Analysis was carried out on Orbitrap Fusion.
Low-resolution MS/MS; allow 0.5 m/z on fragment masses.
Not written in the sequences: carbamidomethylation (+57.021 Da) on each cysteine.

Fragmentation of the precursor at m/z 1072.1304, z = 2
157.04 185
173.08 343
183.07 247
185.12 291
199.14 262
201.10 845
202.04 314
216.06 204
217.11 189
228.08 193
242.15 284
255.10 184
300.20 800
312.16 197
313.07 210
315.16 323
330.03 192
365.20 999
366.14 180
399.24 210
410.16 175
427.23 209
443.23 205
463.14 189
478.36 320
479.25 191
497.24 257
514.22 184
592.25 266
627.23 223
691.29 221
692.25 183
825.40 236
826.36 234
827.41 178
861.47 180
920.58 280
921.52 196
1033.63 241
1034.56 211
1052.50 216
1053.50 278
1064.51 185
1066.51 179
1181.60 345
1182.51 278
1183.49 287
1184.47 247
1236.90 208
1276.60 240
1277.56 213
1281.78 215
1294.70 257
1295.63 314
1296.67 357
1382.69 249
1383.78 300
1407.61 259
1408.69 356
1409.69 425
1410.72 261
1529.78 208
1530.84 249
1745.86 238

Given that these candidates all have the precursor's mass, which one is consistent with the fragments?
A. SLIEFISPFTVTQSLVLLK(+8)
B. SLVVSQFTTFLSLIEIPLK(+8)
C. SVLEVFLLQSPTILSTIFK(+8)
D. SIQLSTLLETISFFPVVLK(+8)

Select B (SLVVSQFTTFLSLIEIPLK(+8)).

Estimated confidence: confident, 99%
Explained peaks: a2 = 173.08, b2-H2O = 183.07, b2 = 201.10, b3 = 300.20, y3 = 365.20, y3+i = 366.14, b4 = 399.24, y4 = 478.36, y8 = 920.58, y8+i = 921.52, y9 = 1033.63, y11 = 1281.78, y12 = 1382.69, y13 = 1529.78